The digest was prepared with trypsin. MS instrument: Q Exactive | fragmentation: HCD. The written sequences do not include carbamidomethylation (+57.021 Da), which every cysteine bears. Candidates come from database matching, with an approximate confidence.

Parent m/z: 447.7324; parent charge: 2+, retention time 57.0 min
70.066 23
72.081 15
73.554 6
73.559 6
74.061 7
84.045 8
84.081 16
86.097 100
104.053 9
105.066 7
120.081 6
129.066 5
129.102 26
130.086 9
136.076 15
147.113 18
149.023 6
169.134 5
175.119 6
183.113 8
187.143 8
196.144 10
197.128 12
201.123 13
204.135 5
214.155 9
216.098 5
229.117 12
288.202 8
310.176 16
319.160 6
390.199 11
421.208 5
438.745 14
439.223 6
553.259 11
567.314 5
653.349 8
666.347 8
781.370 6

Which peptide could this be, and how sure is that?
LDIYAGDK, probability 0.99

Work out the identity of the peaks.
84.081 → imm K-NH3
86.097 → imm L/I
129.066 → int AG
129.102 → y_1-H2O
130.086 → y_1-NH3
136.076 → imm Y
147.113 → y_1
201.123 → a_2
229.117 → b_2
319.160 → y_3
390.199 → y_4
553.259 → y_5
666.347 → y_6
781.370 → y_7

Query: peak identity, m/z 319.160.
The peak at m/z 319.160 is the ion y_3, which here means the last 3 residues (GDK), charge 1+.

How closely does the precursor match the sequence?
Using the theoretical m/z of 447.7320, one obtains an error of +0.9 ppm.